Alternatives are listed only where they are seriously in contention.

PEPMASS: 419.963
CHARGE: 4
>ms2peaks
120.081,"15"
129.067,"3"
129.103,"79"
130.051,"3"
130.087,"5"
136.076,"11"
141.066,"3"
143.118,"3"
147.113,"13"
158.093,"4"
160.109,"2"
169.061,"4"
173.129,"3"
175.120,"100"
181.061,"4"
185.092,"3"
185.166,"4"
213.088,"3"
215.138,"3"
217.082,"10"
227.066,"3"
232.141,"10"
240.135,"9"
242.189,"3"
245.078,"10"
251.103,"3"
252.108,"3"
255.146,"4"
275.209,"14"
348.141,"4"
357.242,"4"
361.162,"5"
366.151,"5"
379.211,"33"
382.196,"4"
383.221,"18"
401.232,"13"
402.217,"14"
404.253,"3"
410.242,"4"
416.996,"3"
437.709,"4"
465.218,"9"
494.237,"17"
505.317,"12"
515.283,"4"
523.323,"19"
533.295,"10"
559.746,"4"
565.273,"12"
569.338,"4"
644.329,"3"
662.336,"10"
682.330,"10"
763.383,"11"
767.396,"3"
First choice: EGLKLEDETEEEKK
Chance of being right: 0.90
Also possible: n/a
Modified residues: none
Formula: C70H117N17O30
Theoretical neutral mass: 1675.8152 Da
Intensity explained: 34%
Bonds covered: 6 of 13
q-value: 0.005
Precursor neutral mass: 1675.823 Da
Residues whose order the peaks leave open: E1-E8
What each peak is:
* 147.113 = y1
* 275.209 = y2
* 404.253 = y3
* 533.295 = y4
* 662.336 = y5
* 763.383 = y6
* 382.196 = y6++
* 129.103 = y1-H2O
* 130.087 = y1-NH3
* 515.283 = y4-H2O
* 644.329 = y5-H2O
* 437.709 = y7-H2O++
* 559.746 = y9-H2O++
* 169.061 = b2-H2O
* 410.242 = b4-H2O
* 523.323 = b5-H2O
* 767.396 = b7-H2O

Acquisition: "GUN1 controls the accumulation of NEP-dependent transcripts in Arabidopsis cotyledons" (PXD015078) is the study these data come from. The biological material was derived from Arabidopsis thaliana. Recorded for this sample: strain: Col-0; genotype: wild type; material: seedlings (cotyledons); treatment: lincomycin; time: 6 days after sowing; extract: soluble protein fraction. The enzyme used for digestion was trypsin. What were the spectra measured on? Q Exactive.